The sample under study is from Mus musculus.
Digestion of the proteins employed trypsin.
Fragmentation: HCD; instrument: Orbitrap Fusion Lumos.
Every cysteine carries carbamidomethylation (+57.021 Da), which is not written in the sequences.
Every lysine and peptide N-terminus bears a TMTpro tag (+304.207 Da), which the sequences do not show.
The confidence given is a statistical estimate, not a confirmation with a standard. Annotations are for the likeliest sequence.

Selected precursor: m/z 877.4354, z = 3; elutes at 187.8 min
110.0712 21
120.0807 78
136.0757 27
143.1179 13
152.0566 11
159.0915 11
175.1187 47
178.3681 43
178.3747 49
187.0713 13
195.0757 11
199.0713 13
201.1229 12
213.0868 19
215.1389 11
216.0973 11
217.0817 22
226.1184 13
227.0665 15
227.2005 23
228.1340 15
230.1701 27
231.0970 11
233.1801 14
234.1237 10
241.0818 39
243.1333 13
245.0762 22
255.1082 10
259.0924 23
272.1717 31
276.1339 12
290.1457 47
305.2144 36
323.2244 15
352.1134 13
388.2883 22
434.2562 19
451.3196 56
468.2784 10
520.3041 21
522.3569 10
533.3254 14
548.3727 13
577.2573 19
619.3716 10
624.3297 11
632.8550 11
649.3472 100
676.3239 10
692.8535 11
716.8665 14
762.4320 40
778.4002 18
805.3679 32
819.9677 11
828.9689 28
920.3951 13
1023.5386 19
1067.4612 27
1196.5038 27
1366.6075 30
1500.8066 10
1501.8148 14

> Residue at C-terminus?
That is arginine (R).

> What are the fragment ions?
  175.12 y1
  290.15 y2
  577.26 y5
  676.32 y6
  805.37 y7
  920.40 y8
  1067.46 y9
  1196.50 y10
  1366.61 y12
  520.30 b2
  649.35 b3
  762.43 b4
  1023.54 b6
  120.08 imm F
  305.21 cleaved tag

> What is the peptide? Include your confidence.
NTEINFQLGIEFDEVTADDR
ID confidence: secure, 99%

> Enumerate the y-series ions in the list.
y1, y2, y5, y6, y7, y8, y9, y10 and y12.

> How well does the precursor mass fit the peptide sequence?
That is an error of +0.4 ppm, since the calculated m/z is 877.4350.

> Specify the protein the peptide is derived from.
Fatty acid-binding protein, heart (Fabp3, P11404), residues 60 to 79.